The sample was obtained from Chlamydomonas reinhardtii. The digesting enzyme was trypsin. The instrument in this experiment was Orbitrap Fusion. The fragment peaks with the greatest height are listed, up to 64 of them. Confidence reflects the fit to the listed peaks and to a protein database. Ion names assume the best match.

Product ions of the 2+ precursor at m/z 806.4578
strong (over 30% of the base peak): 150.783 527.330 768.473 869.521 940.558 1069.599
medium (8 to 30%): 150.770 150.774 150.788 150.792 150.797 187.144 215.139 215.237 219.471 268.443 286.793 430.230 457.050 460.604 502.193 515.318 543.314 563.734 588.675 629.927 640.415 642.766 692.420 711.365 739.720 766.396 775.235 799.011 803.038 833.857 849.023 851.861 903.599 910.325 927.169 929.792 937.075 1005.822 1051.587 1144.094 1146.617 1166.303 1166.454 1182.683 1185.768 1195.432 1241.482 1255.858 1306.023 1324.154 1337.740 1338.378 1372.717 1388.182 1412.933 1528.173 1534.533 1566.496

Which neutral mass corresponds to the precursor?
That works out to 1610.901 Da: (m/z − 1.00728) × 2.

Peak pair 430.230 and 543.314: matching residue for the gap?
The match is leucine or isoleucine (L/I): gap 113.084, residue mass 113.084.

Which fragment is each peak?
187.144 a2, 215.139 b2, 430.230 b4, 515.318 a5, 527.330 y5, 543.314 b5, 640.415 y6, 768.473 y7, 869.521 y8, 940.558 y9, 1051.587 y10-H2O, 1069.599 y10, 1182.683 y11

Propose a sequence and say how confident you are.
ITTNIEATQIPAALR
Reliability: 99%

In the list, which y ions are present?
y5, y6, y7, y8, y9, y10 and y11.

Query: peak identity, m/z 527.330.
Peak m/z 527.330 -> y5: the last 5 residues (PAALR), charge 1+.

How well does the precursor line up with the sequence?
Calculation gives m/z 806.4569, hence an error of +1.2 ppm.

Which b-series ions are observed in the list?
b2, b4 and b5.